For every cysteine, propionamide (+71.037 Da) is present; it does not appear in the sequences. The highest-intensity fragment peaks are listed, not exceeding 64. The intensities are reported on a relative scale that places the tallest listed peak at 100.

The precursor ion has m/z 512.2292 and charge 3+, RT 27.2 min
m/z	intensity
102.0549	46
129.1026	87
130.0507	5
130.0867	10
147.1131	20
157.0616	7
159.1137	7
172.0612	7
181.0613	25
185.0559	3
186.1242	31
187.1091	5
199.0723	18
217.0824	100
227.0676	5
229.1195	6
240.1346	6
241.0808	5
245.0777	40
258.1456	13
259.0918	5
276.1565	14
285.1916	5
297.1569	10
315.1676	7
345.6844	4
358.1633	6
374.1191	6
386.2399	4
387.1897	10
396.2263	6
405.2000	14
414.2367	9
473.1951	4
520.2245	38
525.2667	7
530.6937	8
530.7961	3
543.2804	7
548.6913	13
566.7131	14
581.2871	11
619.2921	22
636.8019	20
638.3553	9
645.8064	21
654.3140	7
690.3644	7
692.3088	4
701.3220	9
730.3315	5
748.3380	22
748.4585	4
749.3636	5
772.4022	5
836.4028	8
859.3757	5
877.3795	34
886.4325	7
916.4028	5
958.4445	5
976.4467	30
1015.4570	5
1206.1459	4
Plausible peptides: {"DEEGKVEEVDEEK": 0.99}
Mods: none | Formula: C62H99N15O30 | Intensity explained: 76% | Bond coverage: 10 of 12 | Observed mass: 1533.666 Da | Order taken from the database: D1-E2, G4-K5
Peak identities:
m/z 102.0549: immonium E
m/z 129.1026: y1-H2O+
m/z 130.0867: y1-NH3+
m/z 147.1131: y1+
m/z 186.1242: int GK
m/z 217.0824: a2+
m/z 227.0676: b2-H2O+
m/z 229.1195: int VE
m/z 241.0808: int EE-H2O
m/z 245.0777: b2+
m/z 258.1456: y2-H2O+
m/z 259.0918: int EE
m/z 276.1565: y2+
m/z 285.1916: int GKV
m/z 297.1569: int EGK-H2O
m/z 315.1676: int EGK
m/z 358.1633: int VEE
m/z 374.1191: b3+
m/z 387.1897: y3-H2O+
m/z 405.2000: y3+
m/z 414.2367: int EGKV
m/z 520.2245: y4+
m/z 581.2871: y10++
m/z 619.2921: y5+
m/z 636.8019: y11-H2O++
m/z 645.8064: y11++
m/z 701.3220: y12-H2O++
m/z 730.3315: y6-H2O+
m/z 748.3380: y6+
m/z 859.3757: y7-H2O+
m/z 877.3795: y7+
m/z 916.4028: b8+
m/z 958.4445: y8-H2O+
m/z 976.4467: y8+
m/z 1015.4570: b9+

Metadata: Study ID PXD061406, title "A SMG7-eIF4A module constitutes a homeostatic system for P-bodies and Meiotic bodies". The origin of the sample is Arabidopsis thaliana. Proteolysis was carried out with trypsin. Fragment spectra were generated by HCD and measured on LTQ Orbitrap Elite.